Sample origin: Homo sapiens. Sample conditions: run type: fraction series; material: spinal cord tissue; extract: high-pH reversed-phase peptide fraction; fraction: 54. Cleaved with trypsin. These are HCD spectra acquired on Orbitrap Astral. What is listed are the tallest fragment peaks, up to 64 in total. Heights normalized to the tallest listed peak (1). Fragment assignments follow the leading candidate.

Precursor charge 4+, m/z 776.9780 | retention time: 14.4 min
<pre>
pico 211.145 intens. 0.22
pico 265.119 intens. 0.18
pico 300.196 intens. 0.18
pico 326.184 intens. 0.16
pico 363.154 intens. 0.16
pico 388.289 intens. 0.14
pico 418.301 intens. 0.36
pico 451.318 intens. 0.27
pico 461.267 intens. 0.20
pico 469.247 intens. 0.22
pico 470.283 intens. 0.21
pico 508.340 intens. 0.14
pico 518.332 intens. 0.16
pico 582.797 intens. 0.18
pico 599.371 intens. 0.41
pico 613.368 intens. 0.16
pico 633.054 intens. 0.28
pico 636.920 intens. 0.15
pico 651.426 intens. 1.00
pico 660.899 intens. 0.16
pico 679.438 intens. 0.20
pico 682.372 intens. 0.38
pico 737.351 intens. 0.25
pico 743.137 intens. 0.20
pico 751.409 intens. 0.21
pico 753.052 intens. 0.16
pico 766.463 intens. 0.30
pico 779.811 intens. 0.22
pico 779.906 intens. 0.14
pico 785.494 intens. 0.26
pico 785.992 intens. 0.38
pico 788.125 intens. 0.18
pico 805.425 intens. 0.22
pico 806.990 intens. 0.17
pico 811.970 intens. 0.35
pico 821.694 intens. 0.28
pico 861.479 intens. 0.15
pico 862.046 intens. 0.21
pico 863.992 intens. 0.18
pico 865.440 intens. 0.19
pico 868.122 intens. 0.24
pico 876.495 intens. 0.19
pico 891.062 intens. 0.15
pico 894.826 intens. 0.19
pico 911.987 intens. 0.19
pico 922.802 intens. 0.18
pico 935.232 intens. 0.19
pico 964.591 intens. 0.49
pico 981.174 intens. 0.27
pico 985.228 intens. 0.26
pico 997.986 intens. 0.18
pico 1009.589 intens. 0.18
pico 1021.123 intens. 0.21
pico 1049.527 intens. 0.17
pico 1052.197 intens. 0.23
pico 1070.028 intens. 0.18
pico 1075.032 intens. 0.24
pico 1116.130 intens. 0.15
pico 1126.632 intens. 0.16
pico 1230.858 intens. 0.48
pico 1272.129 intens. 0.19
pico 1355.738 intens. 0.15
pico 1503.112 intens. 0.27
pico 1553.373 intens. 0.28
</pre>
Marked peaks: 451.318: y1+ +K[+304.2071] | 679.438: y3+ +DL | 766.463: y4+ +S | 418.301: b1+ +[+304.2071]-L | 651.426: b7++ | 785.992: b10++ +PTA | 891.062: b12++ +PI | 964.591: b13++ +F | 1021.123: b14++ +L
Putative IDs:
1. [+304.2071]-LPVAPSK[+304.2071]PTAPIFLQGLSDLK[+304.2071] 0.90
Modified residues: a TMTpro tag on the N-terminus, a TMTpro tag on K7 and a TMTpro tag on K21
Precursor error: -0.1 ppm
Intensity explained: 22%
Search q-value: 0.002
Protein: Myosin light chain kinase, smooth muscle (MYLK, Q15746)
Residues: 613-633
Neutral mass: 3103.883 Da
Peptide ends: one end was not made by the enzyme